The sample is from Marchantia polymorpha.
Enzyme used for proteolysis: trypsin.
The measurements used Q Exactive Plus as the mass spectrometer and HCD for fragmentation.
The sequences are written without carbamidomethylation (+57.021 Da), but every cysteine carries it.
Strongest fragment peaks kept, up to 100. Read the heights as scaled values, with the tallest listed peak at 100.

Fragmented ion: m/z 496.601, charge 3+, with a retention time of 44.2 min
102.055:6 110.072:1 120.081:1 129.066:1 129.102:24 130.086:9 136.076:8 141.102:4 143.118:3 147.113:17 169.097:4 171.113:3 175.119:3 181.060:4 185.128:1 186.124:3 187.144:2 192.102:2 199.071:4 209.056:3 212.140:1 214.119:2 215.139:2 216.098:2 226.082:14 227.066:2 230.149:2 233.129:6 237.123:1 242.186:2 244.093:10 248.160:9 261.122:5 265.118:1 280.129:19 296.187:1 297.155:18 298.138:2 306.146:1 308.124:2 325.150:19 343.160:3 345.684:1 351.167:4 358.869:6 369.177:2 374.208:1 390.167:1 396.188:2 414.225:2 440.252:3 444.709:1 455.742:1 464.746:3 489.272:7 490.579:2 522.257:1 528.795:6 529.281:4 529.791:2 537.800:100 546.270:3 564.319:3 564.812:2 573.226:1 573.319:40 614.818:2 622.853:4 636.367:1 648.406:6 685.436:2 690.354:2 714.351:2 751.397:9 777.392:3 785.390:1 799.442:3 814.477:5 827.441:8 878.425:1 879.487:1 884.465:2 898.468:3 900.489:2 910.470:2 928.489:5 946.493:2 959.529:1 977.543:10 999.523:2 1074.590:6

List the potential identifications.
ENVAPYERPALTK [near certain]

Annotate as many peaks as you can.
147.113 is y1, 248.160 is y2, 685.436 is y6, 814.477 is y7, 977.543 is y8, 489.272 is y8(2+), 1074.590 is y9, 537.800 is y9(2+), 573.319 is y10(2+), 622.853 is y11(2+), 244.093 is b2, 343.160 is b3, 129.102 is y1-H2O, 130.086 is y1-NH3, 230.149 is y2-H2O, 959.529 is y8-H2O, 528.795 is y9-H2O(2+), 564.319 is y10-H2O(2+), 226.082 is b2-H2O, 227.066 is b2-NH3, 325.150 is b3-H2O, 396.188 is b4-H2O, 102.055 is a1, 216.098 is a2, 141.102 is internal-AP-CO, 143.118 is internal-VA-CO, 169.097 is internal-AP, 171.113 is internal-VA, 185.128 is internal-AL, 186.124 is internal-NV-CO, 187.144 is internal-LT-CO, 214.119 is internal-NV, 215.139 is internal-LT, 233.129 is internal-PY-CO, 261.122 is internal-PY, 390.167 is internal-PYE, 546.270 is internal-PYER, 136.076 is immonium Y

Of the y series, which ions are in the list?
y1, y2, y6, y7, y8, y9, y10 and y11.

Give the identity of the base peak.
Peak m/z 537.800 -> y9(2+): the last 9 residues (PYERPALTK), charge 2+.

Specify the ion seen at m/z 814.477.
Ion: y7. m/z: 814.477. Corresponds to the last 7 residues (ERPALTK), charge 1+.